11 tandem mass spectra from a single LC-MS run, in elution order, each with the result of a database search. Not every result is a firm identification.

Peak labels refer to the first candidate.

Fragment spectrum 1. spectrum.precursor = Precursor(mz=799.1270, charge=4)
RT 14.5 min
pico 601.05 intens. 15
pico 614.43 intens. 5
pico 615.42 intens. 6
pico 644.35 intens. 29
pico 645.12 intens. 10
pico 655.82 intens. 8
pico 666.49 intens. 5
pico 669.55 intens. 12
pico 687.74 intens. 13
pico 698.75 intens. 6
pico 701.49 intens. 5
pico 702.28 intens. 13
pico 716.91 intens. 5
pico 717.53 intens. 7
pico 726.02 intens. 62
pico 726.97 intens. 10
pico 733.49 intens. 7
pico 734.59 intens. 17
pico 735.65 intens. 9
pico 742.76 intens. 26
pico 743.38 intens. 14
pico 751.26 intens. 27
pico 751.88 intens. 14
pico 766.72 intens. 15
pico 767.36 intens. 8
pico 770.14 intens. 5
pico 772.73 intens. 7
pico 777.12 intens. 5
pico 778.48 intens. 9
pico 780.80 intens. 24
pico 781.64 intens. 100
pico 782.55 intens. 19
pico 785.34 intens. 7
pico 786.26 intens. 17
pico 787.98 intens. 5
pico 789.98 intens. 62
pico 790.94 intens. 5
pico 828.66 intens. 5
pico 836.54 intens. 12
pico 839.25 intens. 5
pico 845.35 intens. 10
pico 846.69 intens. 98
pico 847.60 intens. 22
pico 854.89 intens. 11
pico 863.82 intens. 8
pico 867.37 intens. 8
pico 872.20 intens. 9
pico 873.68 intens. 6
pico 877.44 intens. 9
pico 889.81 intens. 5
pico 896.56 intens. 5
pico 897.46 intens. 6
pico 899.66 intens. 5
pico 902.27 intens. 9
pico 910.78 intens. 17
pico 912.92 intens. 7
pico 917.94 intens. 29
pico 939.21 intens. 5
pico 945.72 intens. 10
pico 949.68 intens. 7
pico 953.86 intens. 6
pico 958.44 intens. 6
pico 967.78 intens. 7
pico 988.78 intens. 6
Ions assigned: 778.48 y7; 726.02 y13^2+; 789.98 y14^2+; 846.69 y15^2+; 910.78 y16^2+; 702.28 b6; 687.74 b12^2+; 751.88 b13^2+
Assignment: SKLEN[Deamidated]ENQSDNNQIQYSPSTHSLTTNSR (unlikely, 20%); SKLENENQSDNN[Deamidated]QIQYSPSTHSLTTNSR (unlikely, 15%); SKLENENQSDN[Deamidated]NQIQYSPSTHSLTTNSR (unlikely, 10%); SKLENEN[Deamidated]QSDNNQIQYSPSTHSLTTNSR (unlikely, 10%); anything else (possible, 45%)

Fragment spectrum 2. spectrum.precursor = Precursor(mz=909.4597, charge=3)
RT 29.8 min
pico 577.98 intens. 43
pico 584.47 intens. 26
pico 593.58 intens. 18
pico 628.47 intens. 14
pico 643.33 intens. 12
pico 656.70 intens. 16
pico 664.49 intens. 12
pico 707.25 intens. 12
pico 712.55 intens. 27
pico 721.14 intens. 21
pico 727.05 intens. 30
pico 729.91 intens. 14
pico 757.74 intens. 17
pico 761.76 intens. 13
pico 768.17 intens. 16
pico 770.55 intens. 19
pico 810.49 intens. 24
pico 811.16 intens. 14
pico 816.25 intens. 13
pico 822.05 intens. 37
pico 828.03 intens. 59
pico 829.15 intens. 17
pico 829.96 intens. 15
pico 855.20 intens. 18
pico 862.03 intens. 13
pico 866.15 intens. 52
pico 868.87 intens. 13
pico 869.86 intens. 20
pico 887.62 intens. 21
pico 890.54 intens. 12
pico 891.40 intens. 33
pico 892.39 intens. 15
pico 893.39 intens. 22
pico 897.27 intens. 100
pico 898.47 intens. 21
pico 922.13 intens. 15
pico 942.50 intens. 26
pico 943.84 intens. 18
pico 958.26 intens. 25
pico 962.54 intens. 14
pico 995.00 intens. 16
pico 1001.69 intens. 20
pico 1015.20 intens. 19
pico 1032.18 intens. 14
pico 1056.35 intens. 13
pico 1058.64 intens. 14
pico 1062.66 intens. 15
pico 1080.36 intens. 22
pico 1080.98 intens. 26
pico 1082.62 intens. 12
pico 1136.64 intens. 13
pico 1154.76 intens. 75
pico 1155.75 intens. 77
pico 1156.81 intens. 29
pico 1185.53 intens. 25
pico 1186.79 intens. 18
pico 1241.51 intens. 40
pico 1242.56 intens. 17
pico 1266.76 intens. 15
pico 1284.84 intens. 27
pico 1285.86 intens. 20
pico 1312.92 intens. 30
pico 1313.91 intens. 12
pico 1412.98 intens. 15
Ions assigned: 1154.76 y10; 577.98 y10^2+; 1312.92 y12; 721.14 y13^2+; 770.55 y14^2+; 1062.66 y19^2+; 1241.51 y22^2+; 1186.79 b10; 727.05 b13-18^2+; 1313.91 y12 iso1
Assignment: ENPNFAREN[Deamidated]LVQGTPTSLFYKNGK picked at isotope +1 (possible, 40%); ENPNFARENLVQGTPTSLFYKN[Deamidated]GK picked at isotope +1 (unlikely, 10%); ENPN[Deamidated]FARENLVQGTPTSLFYKNGK picked at isotope +1 (unlikely, 10%); ENPNFARENLVQ[Deamidated]GTPTSLFYKNGK picked at isotope +1 (unlikely, 10%); anything else (unlikely, 30%)

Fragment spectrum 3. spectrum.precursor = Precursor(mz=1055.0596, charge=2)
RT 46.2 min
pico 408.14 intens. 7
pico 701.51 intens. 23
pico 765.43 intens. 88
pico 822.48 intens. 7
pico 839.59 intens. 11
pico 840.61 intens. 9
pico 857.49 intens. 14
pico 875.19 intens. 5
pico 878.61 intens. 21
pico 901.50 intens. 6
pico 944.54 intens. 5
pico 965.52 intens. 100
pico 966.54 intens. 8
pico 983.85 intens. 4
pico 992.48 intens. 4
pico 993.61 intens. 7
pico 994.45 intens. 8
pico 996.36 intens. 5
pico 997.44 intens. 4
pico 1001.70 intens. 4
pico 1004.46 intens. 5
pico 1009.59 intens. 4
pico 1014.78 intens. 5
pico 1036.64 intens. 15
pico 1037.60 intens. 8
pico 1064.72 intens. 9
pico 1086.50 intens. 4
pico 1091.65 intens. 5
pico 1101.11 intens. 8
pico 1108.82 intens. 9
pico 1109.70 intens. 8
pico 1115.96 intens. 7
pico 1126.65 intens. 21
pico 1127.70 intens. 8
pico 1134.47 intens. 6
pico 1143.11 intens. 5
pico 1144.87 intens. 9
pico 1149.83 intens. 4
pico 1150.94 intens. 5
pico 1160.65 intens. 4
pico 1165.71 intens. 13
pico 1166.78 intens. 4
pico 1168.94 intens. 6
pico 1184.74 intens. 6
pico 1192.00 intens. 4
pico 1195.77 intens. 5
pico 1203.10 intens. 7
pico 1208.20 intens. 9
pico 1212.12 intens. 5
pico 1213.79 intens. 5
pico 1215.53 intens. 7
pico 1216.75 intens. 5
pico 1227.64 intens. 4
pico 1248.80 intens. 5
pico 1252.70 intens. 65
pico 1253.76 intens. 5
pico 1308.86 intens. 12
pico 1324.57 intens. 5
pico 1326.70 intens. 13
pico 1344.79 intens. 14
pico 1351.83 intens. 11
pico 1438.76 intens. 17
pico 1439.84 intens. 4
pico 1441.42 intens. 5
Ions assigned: 408.14 y4; 765.43 y7; 878.61 y8; 965.52 y9; 1064.72 y10; 1165.71 y11; 1252.70 y12; 1351.83 y13; 1438.76 y14; 857.49 b8; 944.54 b9; 1344.79 b13; 839.59 b8-18; 1126.65 b11-18; 1213.79 b12-18; 1326.70 b13-18; 966.54 y9 iso1; 1127.70 b11-18 iso1; 1166.78 y11 iso1; 1253.76 y12 iso1; 1439.84 y14 iso1
Assignment: INLSN[Deamidated]QSVSTVSLPFLGM[Oxidation]GK (possible, 40%); IN[Deamidated]LSNQSVSTVSLPFLGM[Oxidation]GK (unlikely, 30%); INLSNQ[Deamidated]SVSTVSLPFLGM[Oxidation]GK (unlikely, 30%)
Protein's organism: Mesomycoplasma hyopneumoniae

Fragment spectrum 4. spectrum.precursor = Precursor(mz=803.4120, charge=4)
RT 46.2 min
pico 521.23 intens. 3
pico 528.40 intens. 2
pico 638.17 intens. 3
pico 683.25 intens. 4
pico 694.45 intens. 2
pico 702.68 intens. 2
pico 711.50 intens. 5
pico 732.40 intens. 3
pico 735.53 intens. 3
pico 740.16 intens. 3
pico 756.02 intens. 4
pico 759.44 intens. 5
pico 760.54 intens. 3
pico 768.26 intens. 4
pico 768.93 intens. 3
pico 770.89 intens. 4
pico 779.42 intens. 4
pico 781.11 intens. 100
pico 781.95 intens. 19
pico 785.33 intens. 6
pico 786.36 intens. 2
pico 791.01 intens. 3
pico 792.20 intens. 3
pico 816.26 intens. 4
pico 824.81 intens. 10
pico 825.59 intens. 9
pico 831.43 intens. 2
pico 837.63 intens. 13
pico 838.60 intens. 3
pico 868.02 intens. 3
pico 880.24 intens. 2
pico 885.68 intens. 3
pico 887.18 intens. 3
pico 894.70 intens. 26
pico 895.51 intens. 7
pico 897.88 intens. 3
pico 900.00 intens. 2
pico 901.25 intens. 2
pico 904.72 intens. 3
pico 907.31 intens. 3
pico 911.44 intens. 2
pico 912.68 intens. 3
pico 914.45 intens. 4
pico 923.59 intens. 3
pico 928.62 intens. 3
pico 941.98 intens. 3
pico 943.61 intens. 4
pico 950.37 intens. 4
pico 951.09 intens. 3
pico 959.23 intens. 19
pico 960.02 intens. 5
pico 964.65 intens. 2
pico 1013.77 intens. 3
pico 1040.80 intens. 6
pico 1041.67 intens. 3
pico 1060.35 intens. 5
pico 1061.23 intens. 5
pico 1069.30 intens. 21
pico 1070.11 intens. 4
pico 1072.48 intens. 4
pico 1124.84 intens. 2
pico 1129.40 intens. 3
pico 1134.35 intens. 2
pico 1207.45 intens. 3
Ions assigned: 781.11 y13^2+; 837.63 y14^2+; 894.70 y15^2+; 959.23 y16^2+; 1069.30 y18^2+; 943.61 b9; 1072.48 b10
Assignment: LGQKAGLQFEGYEN[Deamidated]LPSDFNLEDLKNIR picked at isotope +1 (likely, 70%); LGQKAGLQFEGYEN[Deamidated]LPSDFNLEDLKN[Deamidated]IR (unlikely, 10%); LGQKAGLQFEGYENLPSDFN[Deamidated]LEDLKN[Deamidated]IR (unlikely, 5%); anything else (unlikely, 15%)
Protein's organism: Mesomycoplasma hyopneumoniae

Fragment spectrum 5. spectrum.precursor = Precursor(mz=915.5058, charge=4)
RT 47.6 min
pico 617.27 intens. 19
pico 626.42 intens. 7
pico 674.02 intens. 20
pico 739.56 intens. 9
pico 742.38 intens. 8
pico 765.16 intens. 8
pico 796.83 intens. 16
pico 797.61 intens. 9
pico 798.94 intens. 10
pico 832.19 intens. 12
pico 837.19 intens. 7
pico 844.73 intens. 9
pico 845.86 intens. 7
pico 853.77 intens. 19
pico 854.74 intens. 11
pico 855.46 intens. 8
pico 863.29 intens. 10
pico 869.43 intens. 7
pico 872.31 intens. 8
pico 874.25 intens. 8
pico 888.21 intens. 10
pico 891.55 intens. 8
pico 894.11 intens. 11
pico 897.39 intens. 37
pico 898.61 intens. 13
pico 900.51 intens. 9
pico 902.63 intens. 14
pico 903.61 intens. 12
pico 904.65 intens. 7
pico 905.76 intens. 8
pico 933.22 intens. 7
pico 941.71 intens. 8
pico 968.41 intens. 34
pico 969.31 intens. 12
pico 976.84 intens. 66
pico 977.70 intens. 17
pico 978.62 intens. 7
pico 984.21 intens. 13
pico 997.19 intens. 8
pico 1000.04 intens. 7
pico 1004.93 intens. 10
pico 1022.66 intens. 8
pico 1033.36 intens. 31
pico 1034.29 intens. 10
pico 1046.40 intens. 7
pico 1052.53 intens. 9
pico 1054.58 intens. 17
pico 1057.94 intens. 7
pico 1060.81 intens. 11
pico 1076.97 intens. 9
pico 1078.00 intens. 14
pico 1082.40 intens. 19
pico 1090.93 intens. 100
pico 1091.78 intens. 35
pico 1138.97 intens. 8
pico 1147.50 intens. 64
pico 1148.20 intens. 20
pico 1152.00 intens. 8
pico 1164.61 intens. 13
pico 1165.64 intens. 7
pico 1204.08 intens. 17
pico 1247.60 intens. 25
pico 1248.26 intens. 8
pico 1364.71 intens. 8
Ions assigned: 1054.58 y10; 976.84 y18^2+; 1033.36 y19^2+; 1090.93 y20^2+; 1204.08 y22^2+; 1247.60 y23^2+; 1057.94 y29^3+; 837.19 b8; 968.41 b9; 1164.61 b11; 626.42 b12^2+; 1364.71 b13; 739.56 b14^2+; 1022.66 b19-18^2+; 1147.50 y21^2+ or b11-17; 969.31 b9 iso1; 1165.64 b11 iso1
Assignment: SGNDIHVNMPVSIIDIIN[Deamidated]QNTVEVPSPTGLKKVK picked at isotope +1 (possible, 45%); SGNDIHVNMPVSIIDIINQN[Deamidated]TVEVPSPTGLKKVK picked at isotope +1 (unlikely, 15%); SGNDIHVNMPVSIIDIINQ[Deamidated]NTVEVPSPTGLKKVK picked at isotope +1 (unlikely, 15%); SGNDIHVNMPVSIIDIINQNTVEVPSPTGLKKVK picked at isotope +2 (unlikely, 15%)
Protein's organism: Mesomycoplasma hyopneumoniae

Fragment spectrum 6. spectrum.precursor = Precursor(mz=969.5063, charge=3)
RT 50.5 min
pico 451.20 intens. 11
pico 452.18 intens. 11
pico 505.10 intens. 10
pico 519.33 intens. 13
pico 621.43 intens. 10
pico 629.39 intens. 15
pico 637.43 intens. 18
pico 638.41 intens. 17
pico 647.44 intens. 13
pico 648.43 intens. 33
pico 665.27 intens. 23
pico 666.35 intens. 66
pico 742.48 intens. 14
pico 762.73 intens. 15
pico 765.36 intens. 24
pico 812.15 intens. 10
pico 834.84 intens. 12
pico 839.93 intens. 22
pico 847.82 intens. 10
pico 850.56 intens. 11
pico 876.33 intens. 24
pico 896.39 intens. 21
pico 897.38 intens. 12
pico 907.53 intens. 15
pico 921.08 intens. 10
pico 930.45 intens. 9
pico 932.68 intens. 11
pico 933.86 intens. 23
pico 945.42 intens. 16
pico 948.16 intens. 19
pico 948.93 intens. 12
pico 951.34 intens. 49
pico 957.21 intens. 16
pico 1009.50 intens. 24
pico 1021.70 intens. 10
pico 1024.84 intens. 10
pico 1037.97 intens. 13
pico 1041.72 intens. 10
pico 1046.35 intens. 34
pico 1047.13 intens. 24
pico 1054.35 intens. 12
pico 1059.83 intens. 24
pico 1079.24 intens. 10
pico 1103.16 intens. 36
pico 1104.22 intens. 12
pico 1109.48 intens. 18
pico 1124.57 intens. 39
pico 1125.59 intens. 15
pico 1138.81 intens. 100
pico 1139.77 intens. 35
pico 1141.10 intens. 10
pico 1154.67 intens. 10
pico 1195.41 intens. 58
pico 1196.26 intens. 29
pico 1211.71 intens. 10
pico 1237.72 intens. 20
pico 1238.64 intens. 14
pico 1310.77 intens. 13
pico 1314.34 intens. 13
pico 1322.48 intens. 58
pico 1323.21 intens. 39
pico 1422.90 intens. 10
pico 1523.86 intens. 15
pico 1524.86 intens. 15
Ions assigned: 765.36 y6; 896.39 y7; 1009.50 y8; 1124.57 y9; 1237.72 y10; 762.73 y13^2+; 847.82 y15^2+; 1138.81 y21^2+; 1195.41 y22^2+; 629.39 b6; 1154.67 b11; 1211.71 b12; 1322.48 b25^2+; 897.38 y7 iso1; 1125.59 y9 iso1; 1238.64 y10 iso1
Assignment: ANSDKIALNNIGAVTN[Deamidated]ALDLMMEKDSR picked at isotope +1 (possible, 50%); ANSDKIALNNIGAVTNALDLMMEKDSR picked at isotope +2 (unlikely, 35%); anything else (unlikely, 15%)
Protein's organism: Mesomycoplasma hyopneumoniae

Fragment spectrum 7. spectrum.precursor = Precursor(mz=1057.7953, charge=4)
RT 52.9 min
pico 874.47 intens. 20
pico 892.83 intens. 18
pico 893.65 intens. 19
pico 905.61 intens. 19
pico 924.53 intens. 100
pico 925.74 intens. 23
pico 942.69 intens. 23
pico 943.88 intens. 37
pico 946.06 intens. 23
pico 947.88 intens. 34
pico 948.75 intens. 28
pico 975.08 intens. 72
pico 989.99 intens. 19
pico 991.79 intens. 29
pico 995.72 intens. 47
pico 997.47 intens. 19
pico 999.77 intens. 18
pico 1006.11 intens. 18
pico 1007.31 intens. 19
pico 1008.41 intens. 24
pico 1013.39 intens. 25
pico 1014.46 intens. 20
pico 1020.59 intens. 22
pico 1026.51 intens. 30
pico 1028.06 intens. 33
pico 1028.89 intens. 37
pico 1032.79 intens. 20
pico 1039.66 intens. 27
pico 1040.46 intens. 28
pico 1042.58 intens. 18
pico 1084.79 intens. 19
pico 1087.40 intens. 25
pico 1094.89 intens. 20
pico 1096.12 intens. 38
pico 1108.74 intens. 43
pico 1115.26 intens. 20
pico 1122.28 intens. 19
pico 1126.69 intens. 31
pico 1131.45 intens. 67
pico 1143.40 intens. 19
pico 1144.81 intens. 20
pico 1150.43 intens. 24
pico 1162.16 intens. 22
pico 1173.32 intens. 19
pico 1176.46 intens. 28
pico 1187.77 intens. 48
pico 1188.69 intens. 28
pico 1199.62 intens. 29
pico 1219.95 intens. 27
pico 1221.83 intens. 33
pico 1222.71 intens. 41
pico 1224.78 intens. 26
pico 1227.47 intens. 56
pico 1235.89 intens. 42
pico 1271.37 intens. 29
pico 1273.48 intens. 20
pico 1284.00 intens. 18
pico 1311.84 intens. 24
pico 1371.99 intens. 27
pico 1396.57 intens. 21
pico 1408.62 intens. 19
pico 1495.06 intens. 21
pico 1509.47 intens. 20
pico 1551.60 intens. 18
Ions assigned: 942.69 y9; 1013.39 y10; 1126.69 y11; 874.47 b9; 1150.43 b11; 975.08 b18^2+; 1495.06 b28^2+; 1014.46 y10 iso1
Assignment: TTDVTGGIEFEPGREM[Oxidation]VIPGDNVDLTVELIAPIAVEQGTK picked at isotope +1 (possible, 55%); TTDVTGGIEFEPGREM[Oxidation]VIPGDN[Deamidated]VDLTVELIAPIAVEQGTK (unlikely, 20%); anything else (unlikely, 25%)

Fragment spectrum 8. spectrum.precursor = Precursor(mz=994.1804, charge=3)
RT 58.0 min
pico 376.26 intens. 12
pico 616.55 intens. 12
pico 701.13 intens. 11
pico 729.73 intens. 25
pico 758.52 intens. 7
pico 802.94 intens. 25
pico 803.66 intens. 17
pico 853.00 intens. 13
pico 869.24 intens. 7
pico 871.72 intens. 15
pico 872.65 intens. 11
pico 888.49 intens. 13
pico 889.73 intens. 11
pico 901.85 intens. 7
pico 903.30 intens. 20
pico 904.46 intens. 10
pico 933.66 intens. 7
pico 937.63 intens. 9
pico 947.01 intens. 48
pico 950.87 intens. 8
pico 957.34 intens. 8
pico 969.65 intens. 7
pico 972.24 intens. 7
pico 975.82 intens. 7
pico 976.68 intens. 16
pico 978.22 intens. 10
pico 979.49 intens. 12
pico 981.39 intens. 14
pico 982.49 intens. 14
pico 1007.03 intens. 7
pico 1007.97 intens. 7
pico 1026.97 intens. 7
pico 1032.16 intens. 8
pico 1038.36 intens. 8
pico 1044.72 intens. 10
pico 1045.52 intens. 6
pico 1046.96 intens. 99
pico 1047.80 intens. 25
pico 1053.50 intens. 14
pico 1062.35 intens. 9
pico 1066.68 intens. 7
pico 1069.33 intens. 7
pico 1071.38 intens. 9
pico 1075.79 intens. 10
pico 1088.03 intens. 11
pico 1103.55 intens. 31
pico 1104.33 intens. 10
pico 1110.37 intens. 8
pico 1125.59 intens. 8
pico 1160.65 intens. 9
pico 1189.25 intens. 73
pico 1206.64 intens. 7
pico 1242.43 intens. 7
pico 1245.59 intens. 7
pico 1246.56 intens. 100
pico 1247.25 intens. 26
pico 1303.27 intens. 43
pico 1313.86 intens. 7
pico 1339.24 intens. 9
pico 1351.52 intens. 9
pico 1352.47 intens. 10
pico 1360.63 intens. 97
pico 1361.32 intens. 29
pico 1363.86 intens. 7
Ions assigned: 616.55 y5; 729.73 y13^2+; 803.66 y14^2+; 853.00 y15^2+; 947.01 y17^2+; 1046.96 y19^2+; 1103.55 y20^2+; 1160.65 y21^2+; 1189.25 y22^2+; 1246.56 y23^2+; 1303.27 y24^2+; 869.24 y24^3+; 1360.63 y25^2+; 376.26 b3; 888.49 b8; 1125.59 b21^2+; 758.52 b7-17
Assignment: FLDIDGNLLSSTVFGPIDETN[Deamidated]DIRLSK (probable, 90%)
PTMs: deamidation on N21
Precursor error: +3.9 ppm
Protein's organism: Mesomycoplasma hyopneumoniae
Residues whose order the peaks leave open: F1-L2, L9-S10, S11-T12, G15-N21, I23-K27

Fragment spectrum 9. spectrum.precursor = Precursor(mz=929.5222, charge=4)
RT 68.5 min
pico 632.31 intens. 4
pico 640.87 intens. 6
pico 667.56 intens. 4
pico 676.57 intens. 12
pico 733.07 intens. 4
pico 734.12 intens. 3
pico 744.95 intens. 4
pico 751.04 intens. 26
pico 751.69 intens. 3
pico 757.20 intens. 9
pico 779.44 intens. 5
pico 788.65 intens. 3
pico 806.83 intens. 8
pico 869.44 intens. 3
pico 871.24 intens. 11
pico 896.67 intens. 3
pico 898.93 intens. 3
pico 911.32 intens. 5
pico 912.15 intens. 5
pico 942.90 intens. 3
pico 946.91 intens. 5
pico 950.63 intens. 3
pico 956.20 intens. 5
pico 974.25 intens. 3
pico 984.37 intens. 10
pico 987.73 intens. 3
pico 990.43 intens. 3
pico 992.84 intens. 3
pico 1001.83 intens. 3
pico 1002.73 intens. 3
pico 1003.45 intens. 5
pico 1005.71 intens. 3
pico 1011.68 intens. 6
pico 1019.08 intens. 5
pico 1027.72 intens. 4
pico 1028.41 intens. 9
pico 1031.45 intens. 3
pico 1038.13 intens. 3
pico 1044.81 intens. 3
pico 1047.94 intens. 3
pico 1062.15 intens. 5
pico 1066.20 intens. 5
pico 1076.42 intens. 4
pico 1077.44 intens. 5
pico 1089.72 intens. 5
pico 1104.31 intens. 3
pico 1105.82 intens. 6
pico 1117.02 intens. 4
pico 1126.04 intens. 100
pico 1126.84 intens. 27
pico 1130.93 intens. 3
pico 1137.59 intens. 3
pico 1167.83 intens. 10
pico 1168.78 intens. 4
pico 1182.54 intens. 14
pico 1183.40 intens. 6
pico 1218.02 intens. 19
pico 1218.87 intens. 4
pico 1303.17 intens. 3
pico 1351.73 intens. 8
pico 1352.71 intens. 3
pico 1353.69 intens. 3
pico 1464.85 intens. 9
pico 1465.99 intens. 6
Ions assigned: 984.37 y17^2+; 1028.41 y18^2+; 1126.04 y20^2+; 1182.54 y21^2+; 1218.02 y22^2+; 632.31 b6; 779.44 b7; 1167.83 b11; 1351.73 b13; 676.57 b13^2+; 1464.85 b14; 1168.78 b11 iso1; 1352.71 b13 iso1; 1465.99 b14 iso1
Assignment: VGM[Oxidation]SQLFTTEGIAIPVSIIEVPEN[Deamidated]IVTKIITKEK (possible, 60%); VGM[Oxidation]SQLFTTEGIAIPVSIIEVPENIVTKIITKEK picked at isotope +1 (unlikely, 5%); anything else (unlikely, 35%)

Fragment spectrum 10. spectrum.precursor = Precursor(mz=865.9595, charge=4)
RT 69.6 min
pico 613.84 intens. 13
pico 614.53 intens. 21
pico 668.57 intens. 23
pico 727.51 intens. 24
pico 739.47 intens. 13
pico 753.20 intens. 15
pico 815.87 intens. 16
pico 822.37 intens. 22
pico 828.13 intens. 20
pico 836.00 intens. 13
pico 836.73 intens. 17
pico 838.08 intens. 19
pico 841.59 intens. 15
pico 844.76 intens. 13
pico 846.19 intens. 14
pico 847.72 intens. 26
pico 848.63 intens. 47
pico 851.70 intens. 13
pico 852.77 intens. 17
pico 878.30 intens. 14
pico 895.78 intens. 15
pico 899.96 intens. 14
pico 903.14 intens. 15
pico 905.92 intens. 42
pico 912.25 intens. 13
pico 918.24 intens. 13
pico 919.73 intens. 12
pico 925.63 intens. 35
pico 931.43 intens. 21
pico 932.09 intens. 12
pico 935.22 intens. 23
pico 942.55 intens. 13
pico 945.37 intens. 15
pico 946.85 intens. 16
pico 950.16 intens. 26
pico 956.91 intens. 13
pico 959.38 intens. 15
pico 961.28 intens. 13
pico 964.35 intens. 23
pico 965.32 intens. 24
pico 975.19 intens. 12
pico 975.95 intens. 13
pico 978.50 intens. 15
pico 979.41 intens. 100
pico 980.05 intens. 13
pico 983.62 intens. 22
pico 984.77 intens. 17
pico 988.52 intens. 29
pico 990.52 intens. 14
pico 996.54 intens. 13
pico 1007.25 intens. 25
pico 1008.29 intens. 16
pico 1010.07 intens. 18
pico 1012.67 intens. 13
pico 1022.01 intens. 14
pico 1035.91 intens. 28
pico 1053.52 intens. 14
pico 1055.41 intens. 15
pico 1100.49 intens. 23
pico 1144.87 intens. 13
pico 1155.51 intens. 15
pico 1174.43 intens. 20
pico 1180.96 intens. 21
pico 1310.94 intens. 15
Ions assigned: 614.53 y5; 727.51 y6; 848.63 y14^2+; 905.92 y15^2+; 979.41 y16^2+; 668.57 b7; 739.47 b8
Assignment: LALAEAVADYDEEIFN[Deamidated]NLLEEKEILPEQLK (possible, 60%); LALAEAVADYDEEIFNN[Deamidated]LLEEKEILPEQLK (unlikely, 20%); LALAEAVADYDEEIFNNLLEEKEILPEQLK picked at isotope +1 (unlikely, 15%)
Protein's organism: Mesomycoplasma hyopneumoniae

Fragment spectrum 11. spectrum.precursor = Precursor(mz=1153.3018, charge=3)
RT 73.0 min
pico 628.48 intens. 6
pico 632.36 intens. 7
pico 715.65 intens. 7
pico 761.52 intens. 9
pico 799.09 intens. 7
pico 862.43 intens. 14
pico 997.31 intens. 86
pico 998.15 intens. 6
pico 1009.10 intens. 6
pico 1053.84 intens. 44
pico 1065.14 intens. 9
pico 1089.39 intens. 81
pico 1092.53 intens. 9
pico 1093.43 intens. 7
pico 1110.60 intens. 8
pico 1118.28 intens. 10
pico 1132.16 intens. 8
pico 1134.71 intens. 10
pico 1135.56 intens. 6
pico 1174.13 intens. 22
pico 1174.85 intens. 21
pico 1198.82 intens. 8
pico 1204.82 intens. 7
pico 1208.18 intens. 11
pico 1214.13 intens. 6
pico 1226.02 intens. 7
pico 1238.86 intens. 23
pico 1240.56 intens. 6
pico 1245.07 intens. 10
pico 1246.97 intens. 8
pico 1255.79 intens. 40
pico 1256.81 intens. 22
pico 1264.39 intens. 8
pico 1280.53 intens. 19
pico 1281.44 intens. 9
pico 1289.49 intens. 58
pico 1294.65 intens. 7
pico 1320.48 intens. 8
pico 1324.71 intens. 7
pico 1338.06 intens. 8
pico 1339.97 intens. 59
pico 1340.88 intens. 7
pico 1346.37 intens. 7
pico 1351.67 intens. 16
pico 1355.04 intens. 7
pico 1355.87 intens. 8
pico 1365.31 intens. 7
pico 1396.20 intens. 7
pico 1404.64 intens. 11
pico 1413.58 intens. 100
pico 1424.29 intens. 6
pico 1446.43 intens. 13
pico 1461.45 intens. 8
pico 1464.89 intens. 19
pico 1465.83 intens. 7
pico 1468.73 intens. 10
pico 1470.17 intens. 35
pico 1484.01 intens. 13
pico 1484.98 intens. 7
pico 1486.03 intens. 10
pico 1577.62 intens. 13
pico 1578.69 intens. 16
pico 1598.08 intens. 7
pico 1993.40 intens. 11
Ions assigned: 1255.79 y11; 628.48 y11^2+; 1355.04 y12; 1484.01 y13; 799.09 y14^2+; 1993.40 y18; 997.31 y18^2+; 1053.84 y19^2+; 1089.39 y20^2+; 1174.13 y22^2+; 1289.49 y24^2+; 1339.97 y25^2+; 1413.58 y26^2+; 1470.17 y27^2+; 1577.62 y29^2+; 632.36 b6; 1110.60 b10; 1351.67 b13; 1464.89 b14; 1404.64 y26-18^2+; 761.52 b7-18; 862.43 b8-18; 1092.53 b10-18 or b21-18^2+; 1238.86 y23^2+ or y11-17; 1280.53 b12 or y24-18^2+; 1256.81 y11 iso1; 1484.98 y13 iso1
Assignment: VGM[Oxidation]SQLFTTEGIAIPVSIIEVPENIVTKIITK picked at isotope +1 (probable, 90%)
PTMs: oxidation on M3
Protein's organism: Mesomycoplasma hyopneumoniae
Residues whose order the peaks leave open: V1-M3, S4-Q5, T9-E10, G11-I12, P15-I18, P22-K32

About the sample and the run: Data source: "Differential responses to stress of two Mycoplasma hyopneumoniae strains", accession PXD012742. The study covers Mesomycoplasma hyopneumoniae J and Mesomycoplasma hyopneumoniae 7448. The sample: strain: 7448; treatment: control (no stress). The digestion used trypsin. MS/MS on LTQ Orbitrap Elite, fragmentation by CID. Expect fragment mass errors of up to 0.5 m/z.